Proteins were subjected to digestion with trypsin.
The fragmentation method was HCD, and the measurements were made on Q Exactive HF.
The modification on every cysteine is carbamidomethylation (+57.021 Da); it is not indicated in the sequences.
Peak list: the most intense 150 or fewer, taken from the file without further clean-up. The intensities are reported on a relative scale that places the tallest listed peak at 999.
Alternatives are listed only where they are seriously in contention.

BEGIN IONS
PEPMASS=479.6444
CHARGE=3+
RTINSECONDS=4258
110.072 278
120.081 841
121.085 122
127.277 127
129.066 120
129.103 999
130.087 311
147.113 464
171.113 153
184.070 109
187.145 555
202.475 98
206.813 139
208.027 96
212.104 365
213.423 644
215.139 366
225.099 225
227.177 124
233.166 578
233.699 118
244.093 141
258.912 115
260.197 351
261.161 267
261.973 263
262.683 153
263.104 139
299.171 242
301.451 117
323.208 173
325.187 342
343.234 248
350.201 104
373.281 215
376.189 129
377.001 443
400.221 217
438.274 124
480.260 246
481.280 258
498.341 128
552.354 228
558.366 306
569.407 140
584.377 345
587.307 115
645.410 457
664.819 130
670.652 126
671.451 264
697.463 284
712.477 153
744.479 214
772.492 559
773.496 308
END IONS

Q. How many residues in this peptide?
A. Residues: 13.

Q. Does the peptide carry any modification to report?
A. No, none to report.

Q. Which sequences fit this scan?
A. VKPNLLTLNAILK
How sure: very high
Runners-up: none

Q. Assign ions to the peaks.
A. 147.113 y1; 260.197 y2; 373.281 y3; 187.145 y3++; 558.366 y5; 671.451 y6; 772.492 y7; 552.354 b5; 129.103 y1-H2O; 130.087 y1-NH3; 299.171 int LNA; 325.187 int PNL; 400.221 int TLNA; 438.274 int PNLL; 773.496 y7 isotope

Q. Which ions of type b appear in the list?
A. b5.

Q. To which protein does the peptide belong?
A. Small ribosomal subunit protein mS39 (ptcd3, Q32LU7), residues 321 to 333.